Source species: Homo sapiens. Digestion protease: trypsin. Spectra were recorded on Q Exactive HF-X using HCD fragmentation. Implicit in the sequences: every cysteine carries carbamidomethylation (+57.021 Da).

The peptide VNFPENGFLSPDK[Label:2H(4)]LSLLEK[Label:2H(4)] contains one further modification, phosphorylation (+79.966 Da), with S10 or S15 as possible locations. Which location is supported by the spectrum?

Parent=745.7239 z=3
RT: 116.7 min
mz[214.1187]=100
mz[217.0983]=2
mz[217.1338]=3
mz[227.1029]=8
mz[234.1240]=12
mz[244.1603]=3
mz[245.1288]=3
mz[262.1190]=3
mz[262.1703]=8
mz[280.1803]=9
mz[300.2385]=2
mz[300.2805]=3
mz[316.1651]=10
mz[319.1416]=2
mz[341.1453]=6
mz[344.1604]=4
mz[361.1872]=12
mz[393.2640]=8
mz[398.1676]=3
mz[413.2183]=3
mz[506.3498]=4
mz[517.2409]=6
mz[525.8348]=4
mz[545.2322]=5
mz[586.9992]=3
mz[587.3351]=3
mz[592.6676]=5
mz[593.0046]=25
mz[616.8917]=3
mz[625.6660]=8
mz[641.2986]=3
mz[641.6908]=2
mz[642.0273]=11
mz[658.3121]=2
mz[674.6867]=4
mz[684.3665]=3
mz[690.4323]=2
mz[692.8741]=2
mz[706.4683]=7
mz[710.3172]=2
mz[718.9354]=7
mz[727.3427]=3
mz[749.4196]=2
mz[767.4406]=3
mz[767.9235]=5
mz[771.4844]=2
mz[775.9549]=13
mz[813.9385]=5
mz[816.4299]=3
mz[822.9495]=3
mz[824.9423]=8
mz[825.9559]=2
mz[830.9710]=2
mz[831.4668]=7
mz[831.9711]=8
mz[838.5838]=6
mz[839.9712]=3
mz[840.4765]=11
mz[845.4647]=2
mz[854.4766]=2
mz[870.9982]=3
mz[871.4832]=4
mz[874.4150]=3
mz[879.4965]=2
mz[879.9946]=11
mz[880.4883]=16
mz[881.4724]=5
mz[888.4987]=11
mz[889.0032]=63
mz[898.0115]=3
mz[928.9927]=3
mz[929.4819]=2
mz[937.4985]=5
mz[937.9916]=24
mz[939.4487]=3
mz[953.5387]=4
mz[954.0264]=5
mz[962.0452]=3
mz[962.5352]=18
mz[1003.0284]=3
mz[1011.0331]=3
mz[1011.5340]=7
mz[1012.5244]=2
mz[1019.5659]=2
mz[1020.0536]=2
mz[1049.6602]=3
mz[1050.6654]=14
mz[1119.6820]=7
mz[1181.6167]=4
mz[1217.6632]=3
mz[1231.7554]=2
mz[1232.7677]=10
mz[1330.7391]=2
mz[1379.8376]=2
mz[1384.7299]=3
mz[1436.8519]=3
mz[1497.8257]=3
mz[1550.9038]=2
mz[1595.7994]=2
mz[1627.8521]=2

Ion(s) y6 at 706.4683, y7 at 838.5838 and y9 at 1050.6654: match for S10, no match for S15. Assigned site S10: VNFPENGFLS[Phospho]PDK[Label:2H(4)]LSLLEK[Label:2H(4)].

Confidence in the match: 0.99
Ion assignments:
- 214.1187: b2
- 217.1338: internal FP-CO
- 227.1029: internal PE
- 234.1240: internal NF-CO
- 245.1288: internal FP
- 262.1190: internal NF
- 262.1703: y2-H2O
- 280.1803: y2
- 319.1416: internal NGF
- 341.1453: internal PEN
- 344.1604: b3-NH3
- 361.1872: b3
- 393.2640: y3
- 398.1676: internal PENG
- 506.3498: y4
- 525.8348: y9²⁺
- 545.2322: internal PENGF
- 616.8917: y11-H3PO4²⁺
- 625.6660: y16³⁺
- 674.6867: y17³⁺
- 706.4683: y6
- 718.9354: y13-H3PO4²⁺
- 767.9235: y13²⁺
- 775.9549: y14-H3PO4²⁺
- 816.4299: b15-H3PO4²⁺
- 824.9423: y14²⁺
- 838.5838: y7
- 840.4765: y15-H3PO4²⁺
- 889.0032: y16-H3PO4²⁺
- 928.9927: y16-H2O²⁺
- 929.4819: y16-NH3²⁺
- 937.9916: y16²⁺
- 962.5352: y17-H3PO4²⁺
- 1011.5340: y17²⁺
- 1019.5659: y18-H3PO4²⁺
- 1050.6654: y9
- 1119.6820: y10-H3PO4
- 1217.6632: y10
- 1232.7677: y11-H3PO4
- 1330.7391: y11
- 1379.8376: y12-H3PO4
- 1436.8519: y13-H3PO4
- 1550.9038: y14-H3PO4